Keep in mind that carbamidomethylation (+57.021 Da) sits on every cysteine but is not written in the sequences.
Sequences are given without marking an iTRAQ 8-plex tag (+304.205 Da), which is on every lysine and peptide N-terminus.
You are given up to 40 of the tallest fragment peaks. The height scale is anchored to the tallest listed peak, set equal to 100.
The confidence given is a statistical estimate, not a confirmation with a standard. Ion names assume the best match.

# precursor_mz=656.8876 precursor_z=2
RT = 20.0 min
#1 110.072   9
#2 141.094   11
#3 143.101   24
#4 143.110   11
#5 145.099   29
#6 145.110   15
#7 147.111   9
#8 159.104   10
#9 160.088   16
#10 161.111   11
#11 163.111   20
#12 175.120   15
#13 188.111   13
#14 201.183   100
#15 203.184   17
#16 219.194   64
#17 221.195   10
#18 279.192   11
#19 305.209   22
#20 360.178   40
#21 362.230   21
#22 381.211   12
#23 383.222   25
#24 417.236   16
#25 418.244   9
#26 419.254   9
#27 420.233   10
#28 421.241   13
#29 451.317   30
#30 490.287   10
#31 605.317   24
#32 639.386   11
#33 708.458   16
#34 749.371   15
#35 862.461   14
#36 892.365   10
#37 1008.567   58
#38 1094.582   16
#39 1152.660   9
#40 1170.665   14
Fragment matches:
- 451.317: y1
- 605.317: b4
- 305.209: whole tag
- 362.230: b1
- 708.458: y4
- 749.371: b6
- 862.461: b7
- 490.287: b3
- 419.254: b2
Peptide matches:
1. GGADSGLK | 0.99
Modifications: only the fixed ones
Formula: C42[13C]14H97N15[15N]2O18
Theoretical neutral mass: 1311.7608 Da
Bonds covered: 6 of 7
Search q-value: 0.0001
Specificity: one end was not made by the enzyme

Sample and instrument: The sample was prepared from Penaeus vannamei. Conditions of this sample: material: hepatopancreas; treatment: white spot syndrome virus infection; time: 12 h post infection. The proteins were cleaved with trypsin. The data come from Q Exactive HF.